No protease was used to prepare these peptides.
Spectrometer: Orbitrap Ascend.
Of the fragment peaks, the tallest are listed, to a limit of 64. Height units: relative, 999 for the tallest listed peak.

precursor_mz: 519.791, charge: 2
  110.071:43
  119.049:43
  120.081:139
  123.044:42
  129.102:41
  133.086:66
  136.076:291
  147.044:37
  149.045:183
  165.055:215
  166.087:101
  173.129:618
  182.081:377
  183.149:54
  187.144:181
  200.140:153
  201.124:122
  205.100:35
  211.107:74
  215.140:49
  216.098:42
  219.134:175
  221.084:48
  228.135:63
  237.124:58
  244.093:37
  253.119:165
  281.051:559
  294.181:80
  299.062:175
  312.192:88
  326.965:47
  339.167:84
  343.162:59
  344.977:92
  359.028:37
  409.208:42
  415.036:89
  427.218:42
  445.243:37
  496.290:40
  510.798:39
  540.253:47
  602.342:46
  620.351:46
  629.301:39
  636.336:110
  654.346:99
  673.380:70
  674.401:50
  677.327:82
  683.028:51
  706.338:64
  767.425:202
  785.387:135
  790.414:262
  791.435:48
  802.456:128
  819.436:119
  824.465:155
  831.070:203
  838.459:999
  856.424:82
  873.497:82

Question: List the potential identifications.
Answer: SLAFRVQAF, 0.99

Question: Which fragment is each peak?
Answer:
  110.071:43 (n/a)
  119.049:43 (n/a)
  120.081:139 (Imm-F)
  123.044:42 (n/a)
  129.102:41 (n/a)
  133.086:66 (n/a)
  136.076:291 (n/a)
  147.044:37 (n/a)
  149.045:183 (n/a)
  165.055:215 (n/a)
  166.087:101 (y1)
  173.129:618 (a2)
  182.081:377 (n/a)
  183.149:54 (n/a)
  187.144:181 (n/a)
  200.140:153 (n/a)
  201.124:122 (b2)
  205.100:35 (n/a)
  211.107:74 (n/a)
  215.140:49 (n/a)
  216.098:42 (n/a)
  219.134:175 (n/a)
  221.084:48 (n/a)
  228.135:63 (n/a)
  237.124:58 (y2)
  244.093:37 (n/a)
  253.119:165 (n/a)
  281.051:559 (n/a)
  294.181:80 (n/a)
  299.062:175 (n/a)
  312.192:88 (n/a)
  326.965:47 (n/a)
  339.167:84 (n/a)
  343.162:59 (n/a)
  344.977:92 (n/a)
  359.028:37 (n/a)
  409.208:42 (n/a)
  415.036:89 (n/a)
  427.218:42 (n/a)
  445.243:37 (n/a)
  496.290:40 (n/a)
  510.798:39 (n/a)
  540.253:47 (n/a)
  602.342:46 (n/a)
  620.351:46 (y5)
  629.301:39 (n/a)
  636.336:110 (n/a)
  654.346:99 (n/a)
  673.380:70 (n/a)
  674.401:50 (b6)
  677.327:82 (n/a)
  683.028:51 (n/a)
  706.338:64 (n/a)
  767.425:202 (y6)
  785.387:135 (n/a)
  790.414:262 (n/a)
  791.435:48 (n/a)
  802.456:128 (b7)
  819.436:119 (n/a)
  824.465:155 (n/a)
  831.070:203 (n/a)
  838.459:999 (y7)
  856.424:82 (n/a)
  873.497:82 (b8)

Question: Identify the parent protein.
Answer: Glycosylated lysosomal membrane protein (GLMP, Q8WWB7), residues 189 to 197.

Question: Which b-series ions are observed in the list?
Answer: b2, b6, b7 and b8.

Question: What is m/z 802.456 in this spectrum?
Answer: The signal at m/z 802.456 is annotated b7: the first 7 residues (SLAFRVQ), charge 1+.

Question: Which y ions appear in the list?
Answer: y1, y2, y5, y6 and y7.